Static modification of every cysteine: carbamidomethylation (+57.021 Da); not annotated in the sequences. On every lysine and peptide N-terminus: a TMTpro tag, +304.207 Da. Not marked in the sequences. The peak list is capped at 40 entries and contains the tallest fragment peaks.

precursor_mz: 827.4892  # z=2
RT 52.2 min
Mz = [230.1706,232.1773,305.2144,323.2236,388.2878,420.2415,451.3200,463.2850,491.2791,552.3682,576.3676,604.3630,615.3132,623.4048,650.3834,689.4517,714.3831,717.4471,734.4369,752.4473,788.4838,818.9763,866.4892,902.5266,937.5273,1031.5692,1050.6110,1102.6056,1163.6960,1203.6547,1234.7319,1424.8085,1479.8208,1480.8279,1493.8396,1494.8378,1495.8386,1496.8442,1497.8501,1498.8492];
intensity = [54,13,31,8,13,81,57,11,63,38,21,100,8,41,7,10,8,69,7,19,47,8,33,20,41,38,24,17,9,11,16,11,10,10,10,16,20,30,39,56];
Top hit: DALLANEATK (prob. 0.99)
Modified residues: only the fixed ones
Chemical formula: C60[13C]14H126N14[15N]4O23
Monoisotopic mass: 1652.9594 Da
Mass error: +2.7 ppm
Share of listed intensity explained: 72%
Cleavages seen: 9 of 9
Protein match: Annexin D1 (ANN1, Q9SYT0)
Protein's organism: Arabidopsis thaliana
Precursor neutral mass: 1652.964 Da
Fragment annotation: y1 = 451.3200 | y2 = 552.3682 | y3 = 623.4048 | y4 = 752.4473 | y5 = 866.4892 | y6 = 937.5273 | y7 = 1050.6110 | y8 = 1163.6960 | y9 = 1234.7319 | b1 = 420.2415 | b2 = 491.2791 | b3 = 604.3630 | b4 = 717.4471 | b5 = 788.4838 | b6 = 902.5266 | b7 = 1031.5692 | b8 = 1102.6056 | b9 = 1203.6547 | y4-H2O = 734.4369 | a2 = 463.2850 | a3 = 576.3676 | a4 = 689.4517 | precursor-NH3(2+) = 818.9763 | intact tag = 305.2144

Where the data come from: Species: Arabidopsis thaliana. Recorded for this sample: material: seedlings; medium: MS solid medium. Proteins were proteolysed with trypsin. Measured on Q Exactive HF (HCD).